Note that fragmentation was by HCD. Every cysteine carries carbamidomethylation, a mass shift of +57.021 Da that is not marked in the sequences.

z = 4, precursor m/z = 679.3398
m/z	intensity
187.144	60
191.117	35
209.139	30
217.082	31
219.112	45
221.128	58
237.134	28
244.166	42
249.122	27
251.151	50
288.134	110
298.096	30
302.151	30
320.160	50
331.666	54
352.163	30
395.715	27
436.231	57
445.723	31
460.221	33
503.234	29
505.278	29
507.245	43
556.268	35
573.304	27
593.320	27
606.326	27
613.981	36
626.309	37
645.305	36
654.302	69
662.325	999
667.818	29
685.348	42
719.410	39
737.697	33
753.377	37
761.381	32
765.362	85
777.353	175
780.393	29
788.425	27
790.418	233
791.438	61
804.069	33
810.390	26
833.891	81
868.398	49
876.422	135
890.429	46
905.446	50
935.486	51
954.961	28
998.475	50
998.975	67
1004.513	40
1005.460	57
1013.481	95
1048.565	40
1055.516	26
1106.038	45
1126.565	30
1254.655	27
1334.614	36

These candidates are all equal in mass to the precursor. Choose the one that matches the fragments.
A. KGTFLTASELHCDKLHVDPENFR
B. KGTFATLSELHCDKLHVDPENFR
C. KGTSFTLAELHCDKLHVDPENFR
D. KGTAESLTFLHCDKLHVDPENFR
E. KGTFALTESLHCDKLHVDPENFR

B, KGTFATLSELHCDKLHVDPENFR. The counts of b and y ions that match are 20 for A, 22 for B, 18 for C, 18 for D and 20 for E.

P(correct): 0.99
Labelled peaks:
  436.23 y3+
  662.33 y5+
  331.67 y5++
  777.35 y6+
  876.42 y7+
  1013.48 y8+
  507.25 y8++
  1126.57 y9+
  1254.66 y10+
  685.35 y11++
  765.36 y12++
  833.89 y13++
  556.27 y13+++
  890.43 y14++
  954.96 y15++
  998.48 y16++
  505.28 b5+
  606.33 b6+
  719.41 b7+
  935.49 b9+
  1048.57 b10+
  593.32 b11++
  645.31 y5-NH3+
  788.43 b8-H2O+
  905.45 parent+++
  191.12 FA-CO internal
  209.14 HV-CO internal
  217.08 SE internal
  219.11 FA internal
  221.13 TF-CO internal
  237.13 HV internal
  249.12 TF internal
  251.15 LH internal
  298.10 HC internal
  302.15 TFA-H2O internal
  320.16 TFA internal
  352.16 HVD internal
  998.98 y16++ 13C